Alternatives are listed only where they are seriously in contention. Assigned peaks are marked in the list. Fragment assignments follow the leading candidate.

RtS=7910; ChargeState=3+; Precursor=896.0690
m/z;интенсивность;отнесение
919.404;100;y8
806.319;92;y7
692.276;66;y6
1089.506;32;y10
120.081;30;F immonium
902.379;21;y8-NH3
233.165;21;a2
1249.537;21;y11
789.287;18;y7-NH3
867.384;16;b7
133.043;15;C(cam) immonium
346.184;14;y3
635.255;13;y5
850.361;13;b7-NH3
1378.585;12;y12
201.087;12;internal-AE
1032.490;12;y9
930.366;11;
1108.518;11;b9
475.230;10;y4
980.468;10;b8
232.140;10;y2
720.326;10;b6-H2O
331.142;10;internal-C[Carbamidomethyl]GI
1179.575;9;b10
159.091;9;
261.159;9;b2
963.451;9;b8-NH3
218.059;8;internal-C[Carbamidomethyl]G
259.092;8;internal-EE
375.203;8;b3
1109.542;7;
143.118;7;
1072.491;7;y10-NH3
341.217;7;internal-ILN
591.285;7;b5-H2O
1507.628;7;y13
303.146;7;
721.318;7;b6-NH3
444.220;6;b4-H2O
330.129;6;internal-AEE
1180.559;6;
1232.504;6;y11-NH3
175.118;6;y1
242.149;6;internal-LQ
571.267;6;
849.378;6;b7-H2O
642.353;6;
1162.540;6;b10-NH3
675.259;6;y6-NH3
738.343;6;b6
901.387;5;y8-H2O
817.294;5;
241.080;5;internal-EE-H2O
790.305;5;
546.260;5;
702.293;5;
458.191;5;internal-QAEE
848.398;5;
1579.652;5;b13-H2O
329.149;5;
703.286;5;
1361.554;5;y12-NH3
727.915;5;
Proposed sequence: FLNSFEELQAEEC[Carbamidomethyl]GILNGC[Carbamidomethyl]ENGR
Match confidence: 0.99
Formula: C112H172N32O41S2 | Error: +2.0 ppm | Share of listed intensity explained: 88% | Backbone bonds with an ion: 19 of 22 | Observed mass: 2685.185 Da | Residues whose order the peaks leave open: F1-L2, S4-E6

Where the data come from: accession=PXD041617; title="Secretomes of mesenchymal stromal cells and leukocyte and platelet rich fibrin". The sample was sourced from Homo sapiens. Sample details: material: L-PRF conditioned medium; extract: conditioned medium, 3 kDa ultrafiltration. Digestion protease: trypsin. The peptide ions were fragmented by HCD; the mass spectrometer was LTQ Orbitrap Elite.